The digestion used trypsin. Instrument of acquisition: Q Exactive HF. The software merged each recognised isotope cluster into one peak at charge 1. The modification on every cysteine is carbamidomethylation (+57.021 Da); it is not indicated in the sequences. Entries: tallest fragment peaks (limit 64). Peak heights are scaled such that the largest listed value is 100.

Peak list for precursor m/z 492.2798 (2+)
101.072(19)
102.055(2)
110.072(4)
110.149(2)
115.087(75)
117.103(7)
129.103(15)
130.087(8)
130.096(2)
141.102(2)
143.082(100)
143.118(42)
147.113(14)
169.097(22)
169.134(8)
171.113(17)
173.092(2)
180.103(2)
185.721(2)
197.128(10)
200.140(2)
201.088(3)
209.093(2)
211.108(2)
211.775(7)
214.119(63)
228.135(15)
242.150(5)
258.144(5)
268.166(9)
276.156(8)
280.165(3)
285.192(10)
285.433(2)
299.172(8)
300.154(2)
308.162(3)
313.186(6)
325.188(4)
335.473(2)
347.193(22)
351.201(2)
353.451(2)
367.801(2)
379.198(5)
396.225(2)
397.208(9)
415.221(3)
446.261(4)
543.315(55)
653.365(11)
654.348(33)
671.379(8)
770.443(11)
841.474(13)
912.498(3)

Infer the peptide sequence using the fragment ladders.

Precursor: m/z 492.2798; charge: 2+; neutral mass: 982.545 Da.

For the y series, read from the C-terminus and start from water plus a proton (19.018):
y1 147.113: +128.095 = K
y2 276.156: +129.043 = E
y3 347.193: +71.037 = A
y4 446.261: +99.068 = V
y5 543.315: +97.054 = P
y6 671.379: +128.064 = Q
y7 770.443: +99.064 = V
y8 841.474: +71.031 = A
End of the y ladder to MH+: 142.08 = a gap consistent with A + A

Start at 1.007 (a proton) and follow the b series from the N-terminus:
b2 143.082: +142.075 = a gap consistent with A + A
b3 214.119: +71.037 = A
b4 313.186: +99.067 = V

Together the steps give [142.075]AVQPVAEK, with each open stretch written as its mass.

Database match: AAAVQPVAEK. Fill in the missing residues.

AA accounts for the 142.075 gap (calc. 142.074).
Calculated mass 982.545 Da; observed 982.545 Da.

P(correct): 99%
Annotated peaks:
143.082,b2+
115.087,a2+
214.119,b3+
543.315,y5+
143.118,internal-AV-CO
654.348,y6-NH3+
347.193,y3+
101.072,Q immonium
171.113,internal-AV
129.103,y1-H2O+
228.135,internal-VQ
147.113,y1+
841.474,y8+
770.443,y7+
653.365,y6-H2O+
285.192,a4+
197.128,internal-PV
268.166,internal-PVA
397.208,internal-PVAE
169.134,internal-PV-CO
299.172,internal-AVQ
671.379,y6+
276.156,y2+
130.087,y1-NH3+
313.186,b4+
258.144,y2-H2O+
242.150,internal-AAV
446.261,y4+
325.188,internal-VQP
201.088,internal-AE
396.225,internal-AVQP
102.055,E immonium
300.154,internal-VAE
200.140,internal-VQ-CO
173.092,internal-AE-CO